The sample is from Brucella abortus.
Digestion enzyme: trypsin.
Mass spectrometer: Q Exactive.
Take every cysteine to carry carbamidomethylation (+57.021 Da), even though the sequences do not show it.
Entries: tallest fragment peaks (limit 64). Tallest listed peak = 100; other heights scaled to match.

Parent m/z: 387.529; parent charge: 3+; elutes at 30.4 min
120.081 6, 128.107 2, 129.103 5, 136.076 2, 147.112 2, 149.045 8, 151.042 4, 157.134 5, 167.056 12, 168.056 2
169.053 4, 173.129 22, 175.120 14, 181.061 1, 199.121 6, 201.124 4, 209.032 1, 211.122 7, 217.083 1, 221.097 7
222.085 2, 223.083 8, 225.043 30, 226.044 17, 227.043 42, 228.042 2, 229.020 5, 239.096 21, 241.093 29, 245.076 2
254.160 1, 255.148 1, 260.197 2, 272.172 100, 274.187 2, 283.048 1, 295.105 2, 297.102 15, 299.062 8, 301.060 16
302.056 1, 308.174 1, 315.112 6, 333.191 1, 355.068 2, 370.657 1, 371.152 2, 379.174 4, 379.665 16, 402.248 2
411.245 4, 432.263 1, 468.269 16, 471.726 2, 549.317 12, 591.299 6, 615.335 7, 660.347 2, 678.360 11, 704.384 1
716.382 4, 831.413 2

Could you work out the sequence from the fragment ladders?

The uncharged mass of the precursor at m/z 387.529 (3+) is 1159.565 Da.

The y series goes from the C-terminus, and its starting value is water plus a proton (19.018):
y1 175.120: +156.102 = R
y2 274.187: +99.067 = V
y3 411.245: +137.058 = H
y4 468.269: +57.024 = G
y5 615.335: +147.066 = F
y6 716.382: +101.047 = T
y7 831.413: +115.031 = D
Remainder from the last y ion to MH+: 329.16 = an unresolved gap

Together the steps give (329.16 Da)DTFGHVR, with each open stretch written as its mass.

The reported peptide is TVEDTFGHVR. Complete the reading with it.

TVE weighs 329.159, for the gap of 329.16.
The whole peptide comes to 1159.562 Da, against 1159.565 measured.

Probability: 99%
Assigned peaks: imm F at 120.081, a2 at 173.129, y1 at 175.120, b2 at 201.124, y2 at 274.187, y5²⁺ at 308.174, y3 at 411.245, y4 at 468.269, y8-H2O²⁺ at 471.726, y5 at 615.335, y6 at 716.382, y7 at 831.413